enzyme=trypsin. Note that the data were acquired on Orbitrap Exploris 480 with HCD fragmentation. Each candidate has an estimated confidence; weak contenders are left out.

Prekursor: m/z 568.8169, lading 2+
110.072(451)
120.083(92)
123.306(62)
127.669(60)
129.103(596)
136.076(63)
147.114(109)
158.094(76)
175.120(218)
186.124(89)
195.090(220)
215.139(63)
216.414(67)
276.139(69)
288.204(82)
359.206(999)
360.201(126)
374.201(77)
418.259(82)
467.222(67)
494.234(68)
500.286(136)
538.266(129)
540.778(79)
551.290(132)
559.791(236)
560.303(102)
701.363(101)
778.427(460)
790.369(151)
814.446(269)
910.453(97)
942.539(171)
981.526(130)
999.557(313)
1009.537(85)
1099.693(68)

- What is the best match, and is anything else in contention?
  HGKLNLDPSR
Conf.: almost certain

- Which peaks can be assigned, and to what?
  y3+ 359.206, b7+ 778.427, imm H 110.072, y9+ 999.557, y7+ 814.446, b2+ 195.090, y1+ 175.120, y8+ 942.539, y9++ 500.286, p-NH3++ 560.303, y6+ 701.363, int(GK) 186.124, b4-H2O+ 418.259, y1-NH3+ 158.094

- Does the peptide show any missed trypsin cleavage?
  1; cleavage was missed after K3.

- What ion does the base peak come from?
  Peak m/z 359.206 -> y3+: the last 3 residues (PSR), charge 1+.

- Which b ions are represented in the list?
  b2 and b7.

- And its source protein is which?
  Menaquinol oxidoreductase (C3Y92_18540, A0A4P6HUG8, Solidesulfovibrio carbinolicus), residues 380 to 389.